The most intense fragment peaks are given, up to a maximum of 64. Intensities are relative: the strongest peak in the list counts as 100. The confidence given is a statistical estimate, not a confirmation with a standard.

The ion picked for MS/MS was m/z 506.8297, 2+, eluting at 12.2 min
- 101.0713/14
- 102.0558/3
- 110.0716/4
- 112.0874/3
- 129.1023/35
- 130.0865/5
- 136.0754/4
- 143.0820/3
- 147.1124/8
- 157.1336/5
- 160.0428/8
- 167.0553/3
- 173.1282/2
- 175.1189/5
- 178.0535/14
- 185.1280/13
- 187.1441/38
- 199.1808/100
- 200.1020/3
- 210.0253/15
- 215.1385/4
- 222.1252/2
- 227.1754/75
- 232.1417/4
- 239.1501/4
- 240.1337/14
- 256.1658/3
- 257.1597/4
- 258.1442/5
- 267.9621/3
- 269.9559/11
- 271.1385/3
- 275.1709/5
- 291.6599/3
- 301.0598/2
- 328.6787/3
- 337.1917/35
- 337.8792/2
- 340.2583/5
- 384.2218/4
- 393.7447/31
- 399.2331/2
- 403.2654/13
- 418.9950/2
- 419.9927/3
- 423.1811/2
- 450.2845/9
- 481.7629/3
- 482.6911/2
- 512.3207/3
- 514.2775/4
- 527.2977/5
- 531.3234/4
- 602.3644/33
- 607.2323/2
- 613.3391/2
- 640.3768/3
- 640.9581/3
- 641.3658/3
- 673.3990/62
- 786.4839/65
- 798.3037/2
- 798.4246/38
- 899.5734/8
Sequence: LLIAAQKQK
ID confidence: high, 99%
Modifications: none | Chemical formula: C46H85N13O12 | Monoisotopic mass: 1011.6441 Da | Cleavages seen: 8 of 8 | Precursor neutral mass: 1011.645 Da
Marked peaks:
- 101.0713: imm Q
- 129.1023: y1-H2O
- 130.0865: y1-NH3
- 143.0820: int AA
- 147.1124: y1
- 157.1336: int IA-CO
- 185.1280: int IA
- 199.1808: a2
- 200.1020: int AQ
- 227.1754: b2
- 256.1658: int IAA
- 257.1597: y2-H2O
- 258.1442: y2-NH3
- 271.1385: int AAQ
- 275.1709: y2
- 340.2583: b3
- 384.2218: int IAAQ
- 393.7447: y7^2
- 399.2331: int AAQK
- 403.2654: y3
- 450.2845: y8^2
- 531.3234: y4
- 602.3644: y5
- 673.3990: y6
- 786.4839: y7
- 899.5734: y8

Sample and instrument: The sample material stems from Homo sapiens. Conditions of this sample: material: ejaculated spermatozoa. The peptides result from digestion with trypsin. How were the ions fragmented? By HCD.